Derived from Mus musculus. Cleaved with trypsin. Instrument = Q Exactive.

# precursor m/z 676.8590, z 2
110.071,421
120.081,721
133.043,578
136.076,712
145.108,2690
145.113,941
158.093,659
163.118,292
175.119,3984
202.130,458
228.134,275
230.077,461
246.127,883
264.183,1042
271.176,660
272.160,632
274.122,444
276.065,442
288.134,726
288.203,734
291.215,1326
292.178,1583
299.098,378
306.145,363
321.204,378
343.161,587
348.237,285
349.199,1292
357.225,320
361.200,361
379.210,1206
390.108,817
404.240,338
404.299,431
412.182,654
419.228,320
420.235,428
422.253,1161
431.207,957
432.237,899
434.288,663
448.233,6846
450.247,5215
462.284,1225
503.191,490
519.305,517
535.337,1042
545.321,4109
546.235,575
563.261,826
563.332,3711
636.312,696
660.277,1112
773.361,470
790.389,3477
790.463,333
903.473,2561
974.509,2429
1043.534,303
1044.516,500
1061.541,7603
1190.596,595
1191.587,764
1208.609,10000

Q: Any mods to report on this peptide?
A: Yes, report an iTRAQ 4-plex tag on the N-terminus and carbamidomethylation on C8.

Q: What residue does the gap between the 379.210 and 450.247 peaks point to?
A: Measured gap 71.037 versus residue mass 71.037: a match to alanine (A).

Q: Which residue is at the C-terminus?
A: Residue: arginine (R).

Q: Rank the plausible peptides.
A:
1. [+144.1021]-FSALLNDC[+57.0215]IR: secure

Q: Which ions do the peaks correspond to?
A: 120.081 Imm-F, 133.043 Imm-C(cam), 145.108 whole tag, 158.093 y1-NH3, 175.119 y1, 228.134 internal LN, 230.077 internal ND, 246.127 internal C[+57.0215]I-CO, 264.183 a1, 271.176 y2-NH3, 272.160 internal SAL, 274.122 internal C[+57.0215]I, 276.065 internal DC[+57.0215], 288.203 y2, 292.178 b1, 343.161 internal LND, 361.200 b2-H2O, 379.210 b2, 390.108 internal NDC[+57.0215], 422.253 a3, 431.207 y3-NH3, 432.237 b3-H2O, 448.233 y3, 450.247 b3, 503.191 internal LNDC[+57.0215], 535.337 a4, 545.321 b4-H2O, 546.235 y4-NH3, 563.261 y4, 563.332 b4, 660.277 y5-NH3, 773.361 y6-NH3, 790.389 y6, 790.463 b6, 903.473 y7, 974.509 y8, 1043.534 y9-H2O, 1044.516 y9-NH3, 1061.541 y9

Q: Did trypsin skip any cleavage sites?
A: No missed cleavages.

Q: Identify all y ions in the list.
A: y1, y2, y3, y4, y6, y7, y8 and y9.

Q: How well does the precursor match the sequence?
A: The theoretical value, m/z 676.8593, yields a relative error of -0.4 ppm.